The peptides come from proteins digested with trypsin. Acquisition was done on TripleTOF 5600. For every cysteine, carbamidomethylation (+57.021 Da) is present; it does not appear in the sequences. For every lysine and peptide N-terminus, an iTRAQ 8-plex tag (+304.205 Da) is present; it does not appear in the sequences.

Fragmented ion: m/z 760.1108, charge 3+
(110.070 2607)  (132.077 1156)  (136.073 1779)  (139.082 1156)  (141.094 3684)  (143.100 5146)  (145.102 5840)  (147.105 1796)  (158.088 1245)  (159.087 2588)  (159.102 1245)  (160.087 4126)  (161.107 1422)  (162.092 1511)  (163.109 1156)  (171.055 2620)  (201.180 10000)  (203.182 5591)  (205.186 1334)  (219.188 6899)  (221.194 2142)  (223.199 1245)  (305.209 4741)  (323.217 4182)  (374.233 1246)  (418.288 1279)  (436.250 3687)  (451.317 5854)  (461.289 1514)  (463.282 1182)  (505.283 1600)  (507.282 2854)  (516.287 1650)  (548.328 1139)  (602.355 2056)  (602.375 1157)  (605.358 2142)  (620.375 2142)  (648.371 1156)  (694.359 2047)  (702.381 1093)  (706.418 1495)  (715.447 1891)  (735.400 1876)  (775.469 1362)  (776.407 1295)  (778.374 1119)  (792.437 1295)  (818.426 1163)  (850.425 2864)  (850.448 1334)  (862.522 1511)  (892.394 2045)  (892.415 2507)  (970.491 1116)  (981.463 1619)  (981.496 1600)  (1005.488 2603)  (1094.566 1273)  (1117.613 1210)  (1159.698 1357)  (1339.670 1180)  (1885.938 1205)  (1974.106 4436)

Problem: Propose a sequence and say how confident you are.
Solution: MALDDMISTLKK [0.99]

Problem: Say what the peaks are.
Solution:
mz,ion
451.317,y1
436.250,b1
507.282,b2
620.375,b3
735.400,b4
850.425,b5
981.463,b6
1094.566,b7
602.355,b3-H2O
305.209,intact tag

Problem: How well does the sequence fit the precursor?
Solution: The calculated m/z is 760.1141, so the error is -4.3 ppm.

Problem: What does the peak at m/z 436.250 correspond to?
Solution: The m/z 436.250 peak is b1, meaning the first residue (M), charge 1+.